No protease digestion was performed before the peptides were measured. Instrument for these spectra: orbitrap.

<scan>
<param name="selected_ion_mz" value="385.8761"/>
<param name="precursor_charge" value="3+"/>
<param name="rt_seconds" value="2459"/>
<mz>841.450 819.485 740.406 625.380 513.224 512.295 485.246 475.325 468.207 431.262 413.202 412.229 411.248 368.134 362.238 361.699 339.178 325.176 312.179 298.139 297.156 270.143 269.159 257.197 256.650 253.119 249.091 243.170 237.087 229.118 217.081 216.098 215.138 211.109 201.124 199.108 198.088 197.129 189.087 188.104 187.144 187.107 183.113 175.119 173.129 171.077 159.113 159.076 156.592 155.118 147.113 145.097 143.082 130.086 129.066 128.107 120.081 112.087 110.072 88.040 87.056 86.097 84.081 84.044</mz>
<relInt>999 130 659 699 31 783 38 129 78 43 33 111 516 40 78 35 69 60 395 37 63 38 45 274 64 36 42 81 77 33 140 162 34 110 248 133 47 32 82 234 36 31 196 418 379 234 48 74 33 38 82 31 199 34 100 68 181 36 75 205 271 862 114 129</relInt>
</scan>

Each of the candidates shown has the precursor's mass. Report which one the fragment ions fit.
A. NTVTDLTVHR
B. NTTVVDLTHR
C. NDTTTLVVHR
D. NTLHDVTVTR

Result: A, NTVTDLTVHR.

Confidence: 99%
Peak assignments: 86.097 -> imm(L/I), 87.056 -> a(1), 88.040 -> imm(D), 110.072 -> imm(H), 112.087 -> imm(R-NH3), 156.592 -> y(2)²⁺, 173.129 -> internal TV-CO, 175.119 -> y(1), 183.113 -> internal TV-H2O, 187.144 -> internal LT-CO, 188.104 -> a(2), 189.087 -> internal TD-CO, 197.129 -> internal LT-H2O, 198.088 -> b(2)-H2O, 201.124 -> internal TV, 215.138 -> internal LT, 216.098 -> b(2), 217.081 -> internal TD, 229.118 -> internal DL, 256.650 -> y(4)²⁺, 297.156 -> b(3)-H2O, 298.139 -> b(3)-NH3, 312.179 -> y(2), 361.699 -> y(6)-H2O²⁺, 411.248 -> y(3), 412.229 -> y(7)-H2O²⁺, 512.295 -> y(4), 625.380 -> y(5), 740.406 -> y(6), 841.450 -> y(7)